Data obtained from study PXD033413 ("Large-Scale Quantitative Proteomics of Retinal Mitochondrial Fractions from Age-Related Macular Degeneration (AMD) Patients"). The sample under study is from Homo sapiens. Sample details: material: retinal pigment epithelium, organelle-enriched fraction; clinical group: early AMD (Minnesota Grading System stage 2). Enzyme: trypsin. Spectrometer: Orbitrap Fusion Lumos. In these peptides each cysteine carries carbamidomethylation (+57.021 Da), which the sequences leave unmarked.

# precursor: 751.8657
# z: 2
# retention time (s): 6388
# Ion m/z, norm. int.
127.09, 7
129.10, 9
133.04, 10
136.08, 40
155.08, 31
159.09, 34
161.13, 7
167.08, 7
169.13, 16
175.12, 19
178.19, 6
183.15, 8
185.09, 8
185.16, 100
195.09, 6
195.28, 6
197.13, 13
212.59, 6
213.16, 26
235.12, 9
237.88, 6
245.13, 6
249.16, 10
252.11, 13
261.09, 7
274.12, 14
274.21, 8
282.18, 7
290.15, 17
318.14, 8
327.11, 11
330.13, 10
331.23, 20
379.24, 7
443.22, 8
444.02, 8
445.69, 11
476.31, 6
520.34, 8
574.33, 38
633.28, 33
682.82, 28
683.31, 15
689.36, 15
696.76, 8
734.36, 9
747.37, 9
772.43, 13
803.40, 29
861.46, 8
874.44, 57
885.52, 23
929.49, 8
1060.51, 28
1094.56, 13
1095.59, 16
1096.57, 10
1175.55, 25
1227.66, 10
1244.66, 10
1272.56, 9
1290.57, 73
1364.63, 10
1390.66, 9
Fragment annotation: none made
Potential peptides: no confident match